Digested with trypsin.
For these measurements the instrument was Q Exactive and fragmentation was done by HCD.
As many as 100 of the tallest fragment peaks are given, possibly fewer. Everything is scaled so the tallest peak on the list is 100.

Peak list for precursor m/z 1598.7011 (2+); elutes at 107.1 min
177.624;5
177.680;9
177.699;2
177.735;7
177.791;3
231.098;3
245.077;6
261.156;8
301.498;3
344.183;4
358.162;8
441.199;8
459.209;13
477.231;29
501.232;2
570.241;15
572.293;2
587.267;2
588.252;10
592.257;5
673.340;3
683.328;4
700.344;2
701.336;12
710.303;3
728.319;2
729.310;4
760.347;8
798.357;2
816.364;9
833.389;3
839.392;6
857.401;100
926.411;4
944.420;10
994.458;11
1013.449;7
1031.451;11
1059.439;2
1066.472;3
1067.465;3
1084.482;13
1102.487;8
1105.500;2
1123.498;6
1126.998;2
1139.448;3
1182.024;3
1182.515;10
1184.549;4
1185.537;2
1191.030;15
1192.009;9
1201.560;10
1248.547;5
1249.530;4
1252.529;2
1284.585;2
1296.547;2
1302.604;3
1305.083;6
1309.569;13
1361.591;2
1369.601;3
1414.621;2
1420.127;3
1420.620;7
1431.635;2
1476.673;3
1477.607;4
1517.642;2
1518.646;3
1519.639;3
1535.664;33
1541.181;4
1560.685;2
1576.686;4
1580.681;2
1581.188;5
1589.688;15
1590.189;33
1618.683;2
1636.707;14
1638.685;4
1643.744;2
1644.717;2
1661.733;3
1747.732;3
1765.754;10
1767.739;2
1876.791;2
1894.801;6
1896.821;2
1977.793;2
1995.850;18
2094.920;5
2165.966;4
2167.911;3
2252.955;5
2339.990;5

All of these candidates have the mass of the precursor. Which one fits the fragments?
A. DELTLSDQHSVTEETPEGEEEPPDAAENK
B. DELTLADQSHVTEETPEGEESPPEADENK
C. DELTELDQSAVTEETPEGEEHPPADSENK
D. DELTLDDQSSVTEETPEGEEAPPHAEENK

DELTELDQSAVTEETPEGEEHPPADSENK, labeled C. How many b and y ions does each candidate match? 10 for A, 9 for B, 40 for C and 9 for D.

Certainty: high
Fragment assignments: y2 +NK = 261.16 | y4 +SE = 477.23 | y5 +D = 592.26 | y7 +PA = 760.35 | y8 +P = 857.40 | y9 +H = 994.46 | y10 +E = 1123.50 | y11 +E = 1252.53 | y12 +G = 1309.57 | y14 +PE = 1535.66 | y15 +T = 1636.71 | y16 +E = 1765.75 | y17 +E = 1894.80 | y18 +T = 1995.85 | y19 +V = 2094.92 | y20 +A = 2165.97 | y21 +S = 2252.96 | y21++ = 1127.00 | y22++ +Q = 1191.03 | y23++ +D = 1248.55 | y24++ +L = 1305.08 | y25++ +E = 1369.60 | y26++ +T = 1420.13 | y27++ +L = 1476.67 | y28++ +E = 1541.18 | b2 +DE = 245.08 | b3 +L = 358.16 | b4 +T = 459.21 | b5 +E = 588.25 | b6 +L = 701.34 | b7 +D = 816.36 | b8 +Q = 944.42 | b9 +S = 1031.45 | b10 +A = 1102.49 | b11 +V = 1201.56 | b12 +T = 1302.60 | b13 +E = 1431.64 | b14 +E = 1560.69 | b15 +T = 1661.73 | b21 = 2339.99 | y8-H2O = 839.39 | y10-H2O = 1105.50 | y13-H2O = 1420.62 | y14-H2O = 1517.64 | y14-NH3 = 1518.65 | y15-H2O = 1618.68 | y16-H2O = 1747.73 | y17-H2O = 1876.79 | y22-H2O++ = 1182.02 | y22-NH3++ = 1182.52 | y24-NH3++ = 1296.55 | b4-H2O = 441.20 | b5-H2O = 570.24 | b6-H2O = 683.33 | b7-H2O = 798.36 | b8-H2O = 926.41 | b9-H2O = 1013.45 | b10-H2O = 1084.48 | b11-NH3 = 1184.55 | b12-H2O = 1284.59 | b13-NH3 = 1414.62 | b15-H2O = 1643.74 | b15-NH3 = 1644.72 | a6 = 673.34 | precursor-H2O++ = 1589.69 | precursor-NH3++ = 1590.19 | int. TE = 231.10 | int. ELT = 344.18 | y14-NH3 isotope = 1519.64